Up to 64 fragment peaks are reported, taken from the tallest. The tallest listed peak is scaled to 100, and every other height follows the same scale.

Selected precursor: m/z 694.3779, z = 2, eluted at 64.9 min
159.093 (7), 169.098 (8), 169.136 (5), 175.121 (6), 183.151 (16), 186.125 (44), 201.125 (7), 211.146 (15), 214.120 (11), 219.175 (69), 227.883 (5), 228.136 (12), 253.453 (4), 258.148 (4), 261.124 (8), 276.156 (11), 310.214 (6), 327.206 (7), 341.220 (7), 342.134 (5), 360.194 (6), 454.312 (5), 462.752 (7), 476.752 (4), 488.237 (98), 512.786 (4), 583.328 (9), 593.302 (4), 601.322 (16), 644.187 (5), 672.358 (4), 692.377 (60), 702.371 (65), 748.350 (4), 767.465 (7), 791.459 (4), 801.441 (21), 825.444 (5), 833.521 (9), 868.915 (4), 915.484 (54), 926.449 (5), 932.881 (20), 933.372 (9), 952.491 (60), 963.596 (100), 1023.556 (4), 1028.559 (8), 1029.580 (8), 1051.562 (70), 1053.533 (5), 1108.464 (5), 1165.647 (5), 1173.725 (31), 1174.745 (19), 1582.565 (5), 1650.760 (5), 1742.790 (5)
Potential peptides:
1. PYVINVTLPDEK: probable, 95%
Modifications: none
Molecular formula: C64H102N14O20
Calculated monoisotopic mass: 1386.7395 Da
Explained intensity: 30%
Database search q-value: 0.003
Protein match: ATP-dependent RNA helicase DDX1 (DDX1, Q92499)
Protein positions: 585-596
Taxon: Homo sapiens
Precursor neutral mass: 1386.741 Da
Assignments:
ion	m/z
y4	488.237
y6	702.371
y8	915.484
y7	801.441
y5	601.322
y2	276.156
b2	261.124
y9	1028.559
int(VIN)	327.206
b3	360.194
int(PDE)	342.134
y2-H2O	258.148

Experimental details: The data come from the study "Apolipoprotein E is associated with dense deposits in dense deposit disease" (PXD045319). Origin (species): Homo sapiens. Sample conditions: material: laser-microdissected glomeruli (FFPE kidney biopsy); clinical group: C3 glomerulonephritis. Proteolysis: trypsin.